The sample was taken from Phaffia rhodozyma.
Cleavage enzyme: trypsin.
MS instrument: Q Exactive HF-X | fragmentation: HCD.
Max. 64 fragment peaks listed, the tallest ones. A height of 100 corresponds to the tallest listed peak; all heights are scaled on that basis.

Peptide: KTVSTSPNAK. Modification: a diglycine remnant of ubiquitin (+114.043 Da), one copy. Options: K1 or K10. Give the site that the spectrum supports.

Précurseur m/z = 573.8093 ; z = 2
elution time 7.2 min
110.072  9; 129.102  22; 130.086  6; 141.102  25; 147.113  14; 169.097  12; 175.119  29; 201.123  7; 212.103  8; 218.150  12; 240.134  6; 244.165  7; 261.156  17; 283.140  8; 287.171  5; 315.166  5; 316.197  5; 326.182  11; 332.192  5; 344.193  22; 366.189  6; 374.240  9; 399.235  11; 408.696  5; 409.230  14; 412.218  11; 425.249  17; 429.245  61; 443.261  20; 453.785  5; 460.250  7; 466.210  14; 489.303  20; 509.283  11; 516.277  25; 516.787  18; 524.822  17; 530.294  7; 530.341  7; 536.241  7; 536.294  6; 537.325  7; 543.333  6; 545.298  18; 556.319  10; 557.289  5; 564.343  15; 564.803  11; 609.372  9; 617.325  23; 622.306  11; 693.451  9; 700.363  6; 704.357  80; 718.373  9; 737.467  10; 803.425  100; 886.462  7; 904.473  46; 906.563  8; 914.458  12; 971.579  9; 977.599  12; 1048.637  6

Localized to K1: K[GG]TVSTSPNAK. The evidence from y4 at 429.245, y7 at 704.357 and y8 at 803.425 fits K1 and not K10.

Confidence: 0.99
Annotated peaks: y1-H2O 129.10 | y1-NH3 130.09 | y1 147.11 | y2-NH3 201.12 | int(PN) 212.10 | y2 218.15 | int(PNA) 283.14 | y3-NH3 315.17 | a2 316.20 | b2-H2O 326.18 | y3 332.19 | b2 344.19 | y4-NH3 412.22 | b3-H2O 425.25 | y4 429.25 | b3 443.26 | y5 516.28 | b4 530.29 | precursor-H2O(2+) 564.80 | y6 617.33 | b6-H2O 700.36 | y7 704.36 | b6 718.37 | y8 803.43 | y9-H2O 886.46 | y9 904.47